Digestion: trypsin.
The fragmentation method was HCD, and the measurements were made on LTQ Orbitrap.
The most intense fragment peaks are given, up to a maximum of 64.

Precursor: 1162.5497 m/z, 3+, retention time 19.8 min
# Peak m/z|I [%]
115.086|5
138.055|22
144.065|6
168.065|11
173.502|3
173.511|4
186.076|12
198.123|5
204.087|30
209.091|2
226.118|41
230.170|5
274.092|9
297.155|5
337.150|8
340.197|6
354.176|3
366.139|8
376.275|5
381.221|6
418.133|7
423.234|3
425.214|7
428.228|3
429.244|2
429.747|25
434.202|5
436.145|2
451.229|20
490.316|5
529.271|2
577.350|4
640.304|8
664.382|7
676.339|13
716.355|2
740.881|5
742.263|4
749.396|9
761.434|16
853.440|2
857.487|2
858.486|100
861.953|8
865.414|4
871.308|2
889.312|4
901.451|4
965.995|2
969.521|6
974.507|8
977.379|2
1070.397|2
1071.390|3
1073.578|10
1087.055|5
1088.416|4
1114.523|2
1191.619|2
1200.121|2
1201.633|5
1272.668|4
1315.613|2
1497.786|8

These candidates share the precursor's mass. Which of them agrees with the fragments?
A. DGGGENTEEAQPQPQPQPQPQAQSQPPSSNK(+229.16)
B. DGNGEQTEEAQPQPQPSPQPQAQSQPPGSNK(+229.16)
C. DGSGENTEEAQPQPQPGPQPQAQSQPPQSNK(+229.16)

Candidate A.

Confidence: 99%
Ion assignments:
- 198.123: internal-QP-CO
- 226.118: internal-QP
- 230.170: cleaved tag
- 297.155: internal-AQP
- 354.176: internal-QPQ
- 376.275: y1
- 381.221: y5 2+
- 425.214: internal-AQPQ
- 429.747: y6 2+
- 451.229: internal-QPQP
- 490.316: y2
- 577.350: y3
- 640.304: internal-PQAQSQ
- 664.382: y4
- 676.339: internal-PQPQPQ
- 740.881: y12-NH3 2+
- 742.263: b8-H2O
- 749.396: y12 2+
- 761.434: y5
- 853.440: y14-NH3 2+
- 858.486: y6
- 861.953: y14 2+
- 871.308: b9-H2O
- 889.312: b9
- 965.995: y16-NH3 2+
- 969.521: y7-NH3
- 974.507: y16 2+
- 1070.397: b11-H2O
- 1071.390: b11-NH3
- 1073.578: y8
- 1087.055: y18 2+
- 1088.416: b11
- 1201.633: y9
- 1272.668: y10
- 1497.786: y12